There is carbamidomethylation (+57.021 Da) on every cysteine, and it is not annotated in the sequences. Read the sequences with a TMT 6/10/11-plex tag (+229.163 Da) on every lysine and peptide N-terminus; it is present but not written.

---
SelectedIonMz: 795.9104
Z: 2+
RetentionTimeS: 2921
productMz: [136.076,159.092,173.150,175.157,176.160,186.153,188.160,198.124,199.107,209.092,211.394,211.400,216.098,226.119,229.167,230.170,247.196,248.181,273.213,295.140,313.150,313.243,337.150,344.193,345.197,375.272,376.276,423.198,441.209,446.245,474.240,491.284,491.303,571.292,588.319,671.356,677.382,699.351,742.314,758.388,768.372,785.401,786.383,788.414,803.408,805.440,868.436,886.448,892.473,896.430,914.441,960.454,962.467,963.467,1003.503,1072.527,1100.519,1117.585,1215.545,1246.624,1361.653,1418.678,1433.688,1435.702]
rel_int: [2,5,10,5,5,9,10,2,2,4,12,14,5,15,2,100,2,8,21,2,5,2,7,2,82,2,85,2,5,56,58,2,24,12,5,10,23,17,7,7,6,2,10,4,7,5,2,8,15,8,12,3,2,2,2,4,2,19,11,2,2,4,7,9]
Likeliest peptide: DEPQSQWDK
Probability: 99%
Next best: nothing close
Modifications: only the fixed ones
Theoretical neutral mass: 1589.8091 Da
Matched intensity: 79%
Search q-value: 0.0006
Neutral mass: 1589.806 Da
Peptide ends: one end was not made by the enzyme
Annotated peaks: intact tag at 230.170, y1 at 376.276, b1 at 345.197, b2 at 474.240, a2 at 446.245, y2 at 491.303, y3 at 677.382, y7 at 1117.585, b4 at 699.351, y5 at 892.473, int(PQ) at 226.119, b6 at 914.441, b3 at 571.292, b8 at 1215.545, b5 at 786.383, a4 at 671.356, a6 at 886.448, b6-H2O at 896.430, a5 at 758.388, int(PQSQWD) at 742.314, b5-H2O at 768.372, int(PQSQ) at 441.209, y4 at 805.440, imm(W) at 159.092, int(QS) at 216.098, int(PQS) at 313.150, y4-NH3 at 788.414, a7 at 1072.527, int(PQ-CO) at 198.124, int(PQS-H2O) at 295.140, y6-NH3 at 1003.503, b7 at 1100.519, y8 at 1246.624

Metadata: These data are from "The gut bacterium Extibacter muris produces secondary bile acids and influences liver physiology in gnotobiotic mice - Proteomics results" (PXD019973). The sample analysed here came from Mus musculus. Sample details: material: liver. Protease used: trypsin. The measurements were made on Q Exactive HF.